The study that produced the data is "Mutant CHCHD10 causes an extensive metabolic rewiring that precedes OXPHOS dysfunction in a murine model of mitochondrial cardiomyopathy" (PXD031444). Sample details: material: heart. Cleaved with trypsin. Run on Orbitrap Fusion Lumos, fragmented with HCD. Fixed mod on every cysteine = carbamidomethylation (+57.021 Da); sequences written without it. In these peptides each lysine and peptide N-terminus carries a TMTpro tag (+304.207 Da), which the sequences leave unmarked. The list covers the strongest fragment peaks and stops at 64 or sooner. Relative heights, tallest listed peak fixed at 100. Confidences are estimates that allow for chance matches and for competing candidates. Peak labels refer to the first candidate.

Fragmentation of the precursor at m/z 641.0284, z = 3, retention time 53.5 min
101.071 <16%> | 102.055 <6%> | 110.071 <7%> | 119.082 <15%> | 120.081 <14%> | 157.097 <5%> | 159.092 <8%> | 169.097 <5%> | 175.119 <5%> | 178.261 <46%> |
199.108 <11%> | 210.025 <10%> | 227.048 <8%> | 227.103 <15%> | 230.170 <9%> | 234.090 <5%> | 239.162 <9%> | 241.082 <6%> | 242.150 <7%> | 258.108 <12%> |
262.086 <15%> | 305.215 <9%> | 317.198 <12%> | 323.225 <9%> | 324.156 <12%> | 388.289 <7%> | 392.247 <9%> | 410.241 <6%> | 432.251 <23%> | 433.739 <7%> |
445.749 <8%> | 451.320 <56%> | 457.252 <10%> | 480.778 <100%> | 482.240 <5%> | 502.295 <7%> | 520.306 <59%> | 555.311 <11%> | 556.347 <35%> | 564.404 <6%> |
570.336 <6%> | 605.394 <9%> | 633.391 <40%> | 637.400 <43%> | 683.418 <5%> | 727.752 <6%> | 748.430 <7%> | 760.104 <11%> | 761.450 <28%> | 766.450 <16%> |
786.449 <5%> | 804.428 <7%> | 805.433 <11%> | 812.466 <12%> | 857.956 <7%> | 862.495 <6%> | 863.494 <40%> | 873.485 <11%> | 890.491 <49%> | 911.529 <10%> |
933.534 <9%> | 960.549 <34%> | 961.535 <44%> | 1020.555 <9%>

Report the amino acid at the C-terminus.
Lysine, symbol K.

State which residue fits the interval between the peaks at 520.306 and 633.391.
Measured gap 113.085 versus residue mass 113.084: a match to leucine or isoleucine (L/I).

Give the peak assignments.
101.071 = imm(Q), 102.055 = imm(E), 159.092 = imm(W), 169.097 = int(AP), 199.108 = int(PE-CO), 227.103 = int(PE), 242.150 = int(QL), 258.108 = int(QE), 305.215 = intact tag, 324.156 = int(PPE), 392.247 = b1, 432.251 = y4^2, 451.320 = y1, 480.778 = y5^2, 502.295 = b2-H2O, 520.306 = b2, 605.394 = a3, 633.391 = b3, 637.400 = y2, 748.430 = y3-H2O, 761.450 = b4, 766.450 = y3, 862.495 = a5, 863.494 = y4, 890.491 = b5, 933.534 = a6, 960.549 = y5, 961.535 = b6

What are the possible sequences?
SQLQEAPPEWK (0.99)

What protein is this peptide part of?
Fibrinogen alpha chain (Fga, E9PV24), residues 240 to 250.

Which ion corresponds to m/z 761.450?
The identity of the m/z 761.450 peak is b4: the first 4 residues (SQLQ), charge 1+.

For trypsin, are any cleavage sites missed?
Count: 0.

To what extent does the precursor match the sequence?
Taking 641.0273 as the calculated m/z, the error equals +1.6 ppm.